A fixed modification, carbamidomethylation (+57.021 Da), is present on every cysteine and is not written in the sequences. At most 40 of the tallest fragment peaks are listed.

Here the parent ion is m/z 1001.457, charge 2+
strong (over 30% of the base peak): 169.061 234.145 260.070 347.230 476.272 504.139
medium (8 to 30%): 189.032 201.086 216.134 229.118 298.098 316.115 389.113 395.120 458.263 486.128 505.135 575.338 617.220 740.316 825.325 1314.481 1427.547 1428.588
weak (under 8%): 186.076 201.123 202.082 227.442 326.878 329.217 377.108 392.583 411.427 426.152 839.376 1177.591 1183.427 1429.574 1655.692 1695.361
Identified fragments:
| m/z | ion |
|---|---|
| 189.032 | b1+ |
| 201.086 | AE internal |
| 201.123 | LS internal |
| 202.082 | SN internal |
| 216.134 | y2-H2O+ |
| 229.118 | DL internal |
| 234.145 | y2+ |
| 260.070 | b2+ |
| 298.098 | HC internal |
| 316.115 | AED internal |
| 329.217 | y3-H2O+ |
| 347.230 | y3+ |
| 389.113 | b3+ |
| 458.263 | y4-H2O+ |
| 476.272 | y4+ |
| 486.128 | b4-H2O+ |
| 504.139 | b4+ |
| 575.338 | y5+ |
| 617.220 | b5+ |
| 825.325 | b7+ |
| 1177.591 | y10+ |
| 1183.427 | b10-NH3+ |
| 1314.481 | b11+ |
| 1427.547 | b12+ |
| 1655.692 | b14+ |
Top candidate: [Formyl]-CAEDLAHCQSNLVELSK (confidence 90%)
PTMs: formylation on the N-terminus; Calculated mass: 2000.8932 Da; Share of listed intensity explained: 81%; Backbone bonds with an ion: 11 of 16; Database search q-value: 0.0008; Protein's organism: Mus musculus; Observed mass: 2000.899 Da; Order taken from the database: A6-H7, C8-N11, S16-K17

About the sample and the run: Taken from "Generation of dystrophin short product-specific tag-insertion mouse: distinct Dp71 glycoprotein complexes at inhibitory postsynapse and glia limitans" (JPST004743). The origin of the sample is Mus musculus. Digestion was done with trypsin. Fragmentation was carried out by HCD, with Q Exactive as the instrument.